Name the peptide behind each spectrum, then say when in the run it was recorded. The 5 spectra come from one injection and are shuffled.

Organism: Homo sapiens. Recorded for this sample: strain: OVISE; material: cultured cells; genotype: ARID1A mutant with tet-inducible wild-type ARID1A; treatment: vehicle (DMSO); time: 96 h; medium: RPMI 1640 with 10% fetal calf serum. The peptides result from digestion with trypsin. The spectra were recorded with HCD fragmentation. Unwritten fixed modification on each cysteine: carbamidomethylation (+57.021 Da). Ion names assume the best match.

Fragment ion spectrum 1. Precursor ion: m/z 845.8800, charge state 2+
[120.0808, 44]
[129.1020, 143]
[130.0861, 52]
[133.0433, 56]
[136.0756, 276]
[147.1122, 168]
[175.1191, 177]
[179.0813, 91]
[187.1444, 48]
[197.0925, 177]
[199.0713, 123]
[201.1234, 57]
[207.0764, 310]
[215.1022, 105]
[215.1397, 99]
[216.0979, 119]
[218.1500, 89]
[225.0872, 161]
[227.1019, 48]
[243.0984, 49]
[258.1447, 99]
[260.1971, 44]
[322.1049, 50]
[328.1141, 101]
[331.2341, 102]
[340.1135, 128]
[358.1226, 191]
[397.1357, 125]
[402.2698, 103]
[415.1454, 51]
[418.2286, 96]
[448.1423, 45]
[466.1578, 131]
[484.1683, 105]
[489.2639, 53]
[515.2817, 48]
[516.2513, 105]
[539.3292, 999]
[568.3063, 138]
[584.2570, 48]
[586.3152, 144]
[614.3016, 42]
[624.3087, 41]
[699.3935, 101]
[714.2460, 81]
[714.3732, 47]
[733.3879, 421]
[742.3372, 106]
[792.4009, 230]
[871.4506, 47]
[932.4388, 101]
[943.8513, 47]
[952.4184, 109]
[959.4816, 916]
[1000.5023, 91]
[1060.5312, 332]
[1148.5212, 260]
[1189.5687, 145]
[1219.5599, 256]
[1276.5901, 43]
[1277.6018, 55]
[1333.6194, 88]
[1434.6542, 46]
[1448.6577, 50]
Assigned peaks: 959.4816 -> y_9, 733.3879 -> y_7, 1060.5312 -> y_10, 358.1226 -> b_3, 147.1122 -> y_1, 225.0872 -> b_2-H2O, 1189.5687 -> y_11, 129.1020 -> y_1-H2O, 340.1135 -> b_3-H2O, 397.1357 -> b_4-H2O, 484.1683 -> b_5-H2O, 215.1022 -> a_2, 418.2286 -> y_4, 218.1500 -> y_2, 1333.6194 -> y_13, 714.2460 -> b_7-H2O, 201.1234 -> y_2-NH3, 1277.6018 -> y_12 iso1, 489.2639 -> y_5, 130.0861 -> y_1-NH3, 415.1454 -> b_4, 1448.6577 -> y_14, 243.0984 -> b_2, 120.0808 -> Imm-F, 1276.5901 -> y_12
Best hit: [Acetyl]-EADGSETPEPFAAEAK
Match confidence: almost certain
Recorded at 88.4 min

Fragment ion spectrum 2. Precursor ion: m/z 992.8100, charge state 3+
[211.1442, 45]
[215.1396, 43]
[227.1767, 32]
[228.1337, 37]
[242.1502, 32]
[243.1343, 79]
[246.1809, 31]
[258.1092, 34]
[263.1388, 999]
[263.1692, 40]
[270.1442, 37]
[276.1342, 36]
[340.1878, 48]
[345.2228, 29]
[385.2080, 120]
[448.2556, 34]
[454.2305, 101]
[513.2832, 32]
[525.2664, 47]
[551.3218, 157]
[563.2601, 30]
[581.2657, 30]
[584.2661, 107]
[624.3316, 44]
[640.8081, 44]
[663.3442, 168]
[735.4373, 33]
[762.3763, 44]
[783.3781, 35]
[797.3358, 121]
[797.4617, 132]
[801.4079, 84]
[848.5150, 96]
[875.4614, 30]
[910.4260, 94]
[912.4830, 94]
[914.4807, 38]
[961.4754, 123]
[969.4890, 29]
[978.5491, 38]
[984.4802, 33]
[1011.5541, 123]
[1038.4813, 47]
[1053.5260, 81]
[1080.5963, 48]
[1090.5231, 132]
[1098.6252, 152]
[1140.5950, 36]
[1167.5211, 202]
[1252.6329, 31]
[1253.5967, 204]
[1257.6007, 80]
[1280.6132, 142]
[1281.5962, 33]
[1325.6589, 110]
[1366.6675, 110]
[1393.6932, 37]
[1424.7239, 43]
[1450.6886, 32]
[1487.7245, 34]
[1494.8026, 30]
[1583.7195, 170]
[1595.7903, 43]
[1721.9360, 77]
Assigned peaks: 1253.5967 -> y_10, 1167.5211 -> b_11, 1583.7195 -> y_13, 1280.6132 -> b_12, 1090.5231 -> y_9, 961.4754 -> y_8, 797.3358 -> b_8, 1366.6675 -> y_11, 584.2661 -> b_11++, 910.4260 -> b_9, 1038.4813 -> b_10, 640.8081 -> b_12++, 1393.6932 -> b_13, 246.1809 -> y_2, 563.2601 -> b_6-H2O, 581.2657 -> b_6
Best hit: [Acetyl]-GGHSTVTDLQELLGCLYESQEEELVK
Match confidence: almost certain
Recorded at 234.1 min

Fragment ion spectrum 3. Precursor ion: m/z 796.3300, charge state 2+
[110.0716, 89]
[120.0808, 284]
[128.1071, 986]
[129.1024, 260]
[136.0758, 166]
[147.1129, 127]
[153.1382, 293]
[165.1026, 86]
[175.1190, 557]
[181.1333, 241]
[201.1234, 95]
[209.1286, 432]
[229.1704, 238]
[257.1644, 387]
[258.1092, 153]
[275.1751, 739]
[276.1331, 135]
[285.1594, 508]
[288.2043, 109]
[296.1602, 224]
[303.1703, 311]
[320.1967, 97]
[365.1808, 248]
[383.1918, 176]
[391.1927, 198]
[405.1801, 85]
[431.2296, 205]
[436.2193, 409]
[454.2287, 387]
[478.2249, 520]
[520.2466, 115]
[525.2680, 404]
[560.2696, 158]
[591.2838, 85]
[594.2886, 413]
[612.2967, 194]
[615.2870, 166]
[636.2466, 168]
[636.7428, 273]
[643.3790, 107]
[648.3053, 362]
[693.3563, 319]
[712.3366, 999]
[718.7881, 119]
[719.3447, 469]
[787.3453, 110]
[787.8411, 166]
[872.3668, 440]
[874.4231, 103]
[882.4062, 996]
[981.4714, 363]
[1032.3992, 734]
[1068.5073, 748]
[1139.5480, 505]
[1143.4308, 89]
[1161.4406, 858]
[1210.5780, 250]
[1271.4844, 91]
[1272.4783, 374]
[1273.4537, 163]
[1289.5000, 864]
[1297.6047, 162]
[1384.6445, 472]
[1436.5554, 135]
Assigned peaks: 712.3366 -> y_6, 128.1071 -> a_1, 1289.5000 -> y_10, 1161.4406 -> y_9, 275.1751 -> a_2, 1032.3992 -> y_8, 175.1190 -> y_1, 478.2249 -> y_4, 285.1594 -> b_2-H2O, 872.3668 -> y_7, 1272.4783 -> y_10-NH3, 303.1703 -> b_2, 120.0808 -> Imm-F, 636.7428 -> y_10-NH3++, 431.2296 -> b_3, 391.1927 -> y_3, 636.2466 -> y_10-H2O++, 615.2870 -> y_5, 560.2696 -> b_4, 258.1092 -> int QE, 276.1331 -> int FQ, 1436.5554 -> y_11, 718.7881 -> y_11++, 1271.4844 -> y_10-H2O, 110.0716 -> Imm-H, 1143.4308 -> y_9-H2O, 405.1801 -> int FQE
Best hit: [Acetyl]-LFQECCPHSTDR
Match confidence: almost certain
Recorded at 76.6 min

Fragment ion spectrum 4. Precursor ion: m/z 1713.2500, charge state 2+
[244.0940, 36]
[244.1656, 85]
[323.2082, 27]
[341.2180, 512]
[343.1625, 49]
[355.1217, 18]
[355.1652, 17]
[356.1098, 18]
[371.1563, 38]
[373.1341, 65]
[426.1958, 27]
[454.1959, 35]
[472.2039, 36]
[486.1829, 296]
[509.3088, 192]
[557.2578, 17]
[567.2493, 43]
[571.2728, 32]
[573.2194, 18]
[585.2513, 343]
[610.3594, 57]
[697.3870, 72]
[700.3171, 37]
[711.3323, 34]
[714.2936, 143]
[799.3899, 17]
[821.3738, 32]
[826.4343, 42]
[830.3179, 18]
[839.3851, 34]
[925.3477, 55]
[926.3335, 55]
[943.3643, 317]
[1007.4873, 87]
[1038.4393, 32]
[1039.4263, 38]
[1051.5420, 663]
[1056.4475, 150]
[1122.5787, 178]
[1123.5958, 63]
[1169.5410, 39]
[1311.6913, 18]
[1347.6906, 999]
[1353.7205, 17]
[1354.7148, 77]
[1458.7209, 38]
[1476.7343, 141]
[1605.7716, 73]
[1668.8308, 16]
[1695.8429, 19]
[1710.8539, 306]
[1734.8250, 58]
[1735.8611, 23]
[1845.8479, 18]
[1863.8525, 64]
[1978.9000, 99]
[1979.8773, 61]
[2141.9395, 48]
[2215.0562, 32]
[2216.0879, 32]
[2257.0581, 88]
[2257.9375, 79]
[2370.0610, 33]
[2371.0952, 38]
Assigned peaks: 1347.6906 -> y_13, 1051.5420 -> y_10, 341.2180 -> y_3, 585.2513 -> b_5, 943.3643 -> b_8, 486.1829 -> b_4, 509.3088 -> y_5, 1122.5787 -> y_11, 1056.4475 -> b_9, 714.2936 -> b_6, 1476.7343 -> y_14, 1978.9000 -> y_18, 244.1656 -> y_2, 1605.7716 -> y_15, 697.3870 -> y_7, 373.1341 -> int EQD, 1863.8525 -> y_17, 1734.8250 -> y_16, 610.3594 -> y_6, 925.3477 -> b_8-H2O, 926.3335 -> b_8-NH3, 343.1625 -> a_3, 2141.9395 -> y_19, 826.4343 -> y_8, 1169.5410 -> b_10, 1039.4263 -> b_9-NH3, 1458.7209 -> y_14-H2O, 371.1563 -> b_3, 244.0940 -> int QD, 472.2039 -> int EQDV, 2370.0610 -> y_21, 1038.4393 -> b_9-H2O, 323.2082 -> y_3-H2O, 426.1958 -> int EPQA, 1845.8479 -> y_17-H2O, 557.2578 -> a_5
Best hit: [Acetyl]-AEQDVENDLLDYDEEEEPQAPQESTPAPPK
Match confidence: almost certain
Recorded at 160.0 min

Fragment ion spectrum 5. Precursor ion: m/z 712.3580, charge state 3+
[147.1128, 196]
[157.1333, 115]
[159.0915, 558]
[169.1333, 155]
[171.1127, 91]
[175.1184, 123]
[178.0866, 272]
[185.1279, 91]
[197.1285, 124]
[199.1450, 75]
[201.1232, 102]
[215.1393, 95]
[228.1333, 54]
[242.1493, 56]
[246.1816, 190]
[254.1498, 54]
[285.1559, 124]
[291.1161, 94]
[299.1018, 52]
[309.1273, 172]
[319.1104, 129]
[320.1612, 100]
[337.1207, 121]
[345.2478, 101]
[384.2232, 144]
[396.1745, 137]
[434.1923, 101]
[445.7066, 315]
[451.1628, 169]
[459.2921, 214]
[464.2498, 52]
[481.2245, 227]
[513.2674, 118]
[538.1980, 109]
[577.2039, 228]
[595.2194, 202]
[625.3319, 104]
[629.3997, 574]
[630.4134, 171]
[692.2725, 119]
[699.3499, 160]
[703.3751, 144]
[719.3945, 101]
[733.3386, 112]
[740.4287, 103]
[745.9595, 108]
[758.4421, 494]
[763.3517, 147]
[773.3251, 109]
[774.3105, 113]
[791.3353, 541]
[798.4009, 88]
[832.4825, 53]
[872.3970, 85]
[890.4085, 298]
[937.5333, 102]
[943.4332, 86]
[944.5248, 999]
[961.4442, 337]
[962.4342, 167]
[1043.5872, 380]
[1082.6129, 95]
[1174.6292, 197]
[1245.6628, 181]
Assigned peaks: 944.5248 -> y_8, 629.3997 -> y_6, 159.0915 -> Imm-W, 791.3353 -> b_7, 758.4421 -> y_7, 1043.5872 -> y_9, 961.4442 -> b_9, 890.4085 -> b_8, 178.0866 -> a_1, 577.2039 -> b_5-H2O, 459.2921 -> y_4, 595.2194 -> b_5, 1174.6292 -> y_10, 147.1128 -> y_1, 246.1816 -> y_2, 1245.6628 -> y_11, 309.1273 -> a_2, 451.1628 -> b_3, 169.1333 -> int PV-CO, 384.2232 -> int GLNV, 319.1104 -> b_2-H2O, 285.1559 -> int GLN, 197.1285 -> int PV, 337.1207 -> b_2, 692.2725 -> b_6, 774.3105 -> b_7-NH3, 538.1980 -> b_4, 773.3251 -> b_7-H2O, 740.4287 -> y_7-H2O, 345.2478 -> y_3, 171.1127 -> int VA, 943.4332 -> b_9-H2O, 872.3970 -> b_8-H2O, 199.1450 -> int VV, 228.1333 -> int LN, 254.1498 -> int GPV, 464.2498 -> y_8-NH3++
Best hit: [Acetyl]-YMNSGPVVAMVWEGLNVVK
Match confidence: almost certain
Recorded at 249.9 min